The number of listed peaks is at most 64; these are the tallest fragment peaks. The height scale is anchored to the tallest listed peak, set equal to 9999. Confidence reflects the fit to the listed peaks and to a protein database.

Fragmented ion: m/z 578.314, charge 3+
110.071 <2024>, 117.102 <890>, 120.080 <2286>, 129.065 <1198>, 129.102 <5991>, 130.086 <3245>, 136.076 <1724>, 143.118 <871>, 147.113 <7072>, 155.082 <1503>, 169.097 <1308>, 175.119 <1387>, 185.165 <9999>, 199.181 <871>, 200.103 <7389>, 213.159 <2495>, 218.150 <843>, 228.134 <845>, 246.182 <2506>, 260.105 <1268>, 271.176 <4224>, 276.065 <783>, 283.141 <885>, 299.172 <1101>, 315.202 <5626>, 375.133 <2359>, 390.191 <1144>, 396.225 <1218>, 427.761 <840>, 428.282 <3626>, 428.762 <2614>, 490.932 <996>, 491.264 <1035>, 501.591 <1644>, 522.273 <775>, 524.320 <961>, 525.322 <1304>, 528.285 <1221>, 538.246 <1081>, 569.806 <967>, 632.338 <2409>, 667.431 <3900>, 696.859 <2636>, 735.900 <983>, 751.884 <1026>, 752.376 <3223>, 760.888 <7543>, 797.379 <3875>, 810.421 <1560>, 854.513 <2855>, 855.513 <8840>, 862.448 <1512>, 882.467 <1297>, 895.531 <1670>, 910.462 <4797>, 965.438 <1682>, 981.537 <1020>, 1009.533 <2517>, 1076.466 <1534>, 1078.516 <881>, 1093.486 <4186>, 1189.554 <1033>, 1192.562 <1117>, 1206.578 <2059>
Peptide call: LVQESSNRLYDLPAK
Posterior probability: 0.99
Other possibilities: n/a
PTMs: none; Chemical formula: C76H125N21O25; Theoretical neutral mass: 1731.9155 Da
Matched peaks:
185.165 → a2
760.888 → y13^2
147.113 → y1
129.102 → y1-H2O
315.202 → y3
428.282 → y4
130.086 → y1-NH3
752.376 → y13-NH3^2
696.859 → y12^2
1009.533 → b9-H2O
213.159 → b2
632.338 → y11^2
136.076 → immonium Y
810.421 → y14^2
751.884 → y13-H2O^2
218.150 → y2

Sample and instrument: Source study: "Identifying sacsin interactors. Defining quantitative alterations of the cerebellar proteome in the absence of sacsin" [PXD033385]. Species in the dataset: Homo sapiens and Mus musculus. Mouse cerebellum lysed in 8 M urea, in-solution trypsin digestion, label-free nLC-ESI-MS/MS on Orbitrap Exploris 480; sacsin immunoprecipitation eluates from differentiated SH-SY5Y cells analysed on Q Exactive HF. Sample conditions: strain: C57BL/6; material: cerebellum; genotype: wild type; extract: whole tissue lysate (8 M urea); method: Orbitrap Exploris 480. Protease: trypsin. Dissociation method: HCD.